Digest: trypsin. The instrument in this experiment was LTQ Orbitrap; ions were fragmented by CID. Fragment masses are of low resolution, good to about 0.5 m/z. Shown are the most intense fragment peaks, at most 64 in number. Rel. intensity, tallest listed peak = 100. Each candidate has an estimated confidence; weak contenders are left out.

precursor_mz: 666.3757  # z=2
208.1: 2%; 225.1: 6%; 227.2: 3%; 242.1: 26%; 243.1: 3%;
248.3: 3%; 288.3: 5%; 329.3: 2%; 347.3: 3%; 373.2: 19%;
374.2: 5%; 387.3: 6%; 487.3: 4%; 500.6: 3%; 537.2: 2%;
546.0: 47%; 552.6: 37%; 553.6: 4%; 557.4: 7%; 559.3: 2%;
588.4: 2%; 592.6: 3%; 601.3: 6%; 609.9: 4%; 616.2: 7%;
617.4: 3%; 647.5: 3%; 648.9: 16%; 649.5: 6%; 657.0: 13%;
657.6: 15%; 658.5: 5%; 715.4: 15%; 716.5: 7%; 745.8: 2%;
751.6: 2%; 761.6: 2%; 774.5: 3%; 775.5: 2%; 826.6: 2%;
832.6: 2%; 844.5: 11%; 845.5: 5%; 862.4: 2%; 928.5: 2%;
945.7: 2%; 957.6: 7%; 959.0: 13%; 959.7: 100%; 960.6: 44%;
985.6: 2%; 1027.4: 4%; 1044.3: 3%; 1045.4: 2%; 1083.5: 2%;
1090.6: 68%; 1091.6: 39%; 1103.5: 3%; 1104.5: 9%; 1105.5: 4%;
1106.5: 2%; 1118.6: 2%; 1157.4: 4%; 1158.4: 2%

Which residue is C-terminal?
Arginine, written R.

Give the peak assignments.
288.3 (y2 +IR), 387.3 (y3 +V), 647.5 (y5 +FL), 761.6 (y6 +N), 959.7 (y8 +PT), 1090.6 (y9 +M), 546.0 (y9^2), 609.9 (y10^2 +Q), 242.1 (b2 +LQ), 373.2 (b3 +M), 832.6 (b7), 844.5 (y7-H2O), 225.1 (b2-NH3), 928.5 (b8-NH3), 657.6 (precursor-H2O^2), 374.2 (b3 13C), 960.6 (y8 13C), 1091.6 (y9 13C)

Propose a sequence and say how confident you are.
1. LQMPTNFLVIR (90%)